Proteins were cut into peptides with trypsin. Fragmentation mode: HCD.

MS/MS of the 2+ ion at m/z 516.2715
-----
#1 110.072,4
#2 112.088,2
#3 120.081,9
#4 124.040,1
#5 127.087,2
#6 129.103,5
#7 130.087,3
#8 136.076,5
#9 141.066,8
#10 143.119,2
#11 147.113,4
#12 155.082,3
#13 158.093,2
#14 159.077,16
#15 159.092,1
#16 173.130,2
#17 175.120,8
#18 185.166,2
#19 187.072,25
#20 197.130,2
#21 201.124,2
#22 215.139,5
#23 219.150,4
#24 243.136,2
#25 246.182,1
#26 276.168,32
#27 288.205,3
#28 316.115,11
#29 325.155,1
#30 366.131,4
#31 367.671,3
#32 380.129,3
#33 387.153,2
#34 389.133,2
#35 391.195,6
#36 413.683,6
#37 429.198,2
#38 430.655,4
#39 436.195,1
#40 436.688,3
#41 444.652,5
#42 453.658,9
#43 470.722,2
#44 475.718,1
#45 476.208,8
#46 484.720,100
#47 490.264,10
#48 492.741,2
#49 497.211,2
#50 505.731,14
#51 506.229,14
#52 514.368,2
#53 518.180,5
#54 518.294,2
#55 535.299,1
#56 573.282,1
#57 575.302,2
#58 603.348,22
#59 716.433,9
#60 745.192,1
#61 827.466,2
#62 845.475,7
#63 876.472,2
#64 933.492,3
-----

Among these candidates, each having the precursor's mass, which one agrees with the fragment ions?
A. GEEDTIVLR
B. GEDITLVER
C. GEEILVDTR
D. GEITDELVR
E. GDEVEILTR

GEEILVDTR (C). Counting the matched b and y ions gives 6 for A, 3 for B, 10 for C, 3 for D and 2 for E.

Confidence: secure
Ion assignments:
y1: 175.120
y2: 276.168
y3: 391.195
y4: 490.264
y5: 603.348
y6: 716.433
y7: 845.475
b2: 187.072
b3: 316.115
b4: 429.198
y1-NH3: 158.093
y7-H2O: 827.466
a2: 159.077
imm. R-NH3: 112.088